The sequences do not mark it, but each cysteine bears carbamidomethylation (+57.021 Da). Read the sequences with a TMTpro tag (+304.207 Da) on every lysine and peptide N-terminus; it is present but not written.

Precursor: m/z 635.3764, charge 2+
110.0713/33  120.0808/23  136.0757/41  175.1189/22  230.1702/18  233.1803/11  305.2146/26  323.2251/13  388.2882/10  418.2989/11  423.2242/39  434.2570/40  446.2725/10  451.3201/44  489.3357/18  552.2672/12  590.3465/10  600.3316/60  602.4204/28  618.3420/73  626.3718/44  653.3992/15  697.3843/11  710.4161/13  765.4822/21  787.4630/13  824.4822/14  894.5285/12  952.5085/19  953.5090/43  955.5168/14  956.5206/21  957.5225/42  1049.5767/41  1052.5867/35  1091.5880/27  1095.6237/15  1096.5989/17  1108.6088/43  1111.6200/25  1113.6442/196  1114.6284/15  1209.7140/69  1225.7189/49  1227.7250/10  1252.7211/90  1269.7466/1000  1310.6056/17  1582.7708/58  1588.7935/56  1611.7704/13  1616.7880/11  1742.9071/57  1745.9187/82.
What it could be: {"AILAELTGR + a sodium ion in place of a proton (+21.982 Da) (site open)": "40%", "another sequence or form": "60%"}
Precursor neutral mass: 1268.738 Da
Annotation: 175.1189 (y(1) +R) | 446.2725 (y(4) +LTG) | 489.3357 (b(2) +AI) | 602.4204 (b(3) +L) | 824.4822 (b(5) +AE[+21.9819]) | 626.3718 (parent-18^2) | 1269.7466 (parent) | 305.2146 (cleaved tag)

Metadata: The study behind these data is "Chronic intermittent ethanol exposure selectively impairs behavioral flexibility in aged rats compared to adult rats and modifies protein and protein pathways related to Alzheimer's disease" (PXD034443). Organism: Rattus norvegicus. Sample details: material: hippocampus; time: aged (70 weeks old at start); tmt mix: ethanol gavage and water gavage rats; fraction: 12. The sample was digested using trypsin. Measured on Q Exactive HF.